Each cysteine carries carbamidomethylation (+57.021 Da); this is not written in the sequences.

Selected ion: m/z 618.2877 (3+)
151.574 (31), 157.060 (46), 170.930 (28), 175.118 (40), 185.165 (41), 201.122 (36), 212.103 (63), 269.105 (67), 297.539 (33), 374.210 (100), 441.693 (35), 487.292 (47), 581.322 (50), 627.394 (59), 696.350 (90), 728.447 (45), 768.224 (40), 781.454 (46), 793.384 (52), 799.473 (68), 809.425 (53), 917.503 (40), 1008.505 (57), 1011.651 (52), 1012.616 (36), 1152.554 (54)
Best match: MHM(ox)WVEDVLDKFMR
ID confidence: probable, 85%
Alternatives: something unlisted [outside chance, 15%]
PTMs: oxidation on M3; Chemical formula: C82H125N21O22S3; Calculated mass: 1851.8470 Da; Error: -3.1 ppm; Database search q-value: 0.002; From protein: Prenylcysteine oxidase 1 (PCYOX1, Q9UHG3); Protein's organism: Homo sapiens; Precursor neutral mass: 1851.841 Da; Order not shown by the fragments: M1-H2, M3-V5, E6-V8, K11-M13
Interpreted peaks:
y1 175.118
b2 269.105
y4 581.322
y5 696.350
y6 809.425
y9 1152.554

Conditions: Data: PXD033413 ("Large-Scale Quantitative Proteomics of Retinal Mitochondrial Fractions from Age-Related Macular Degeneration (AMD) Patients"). Sample: Homo sapiens. Sample details: material: retinal pigment epithelium, organelle-enriched fraction; clinical group: early AMD (Minnesota Grading System stage 2). Digestion was done with trypsin. Acquired on Orbitrap Fusion Lumos.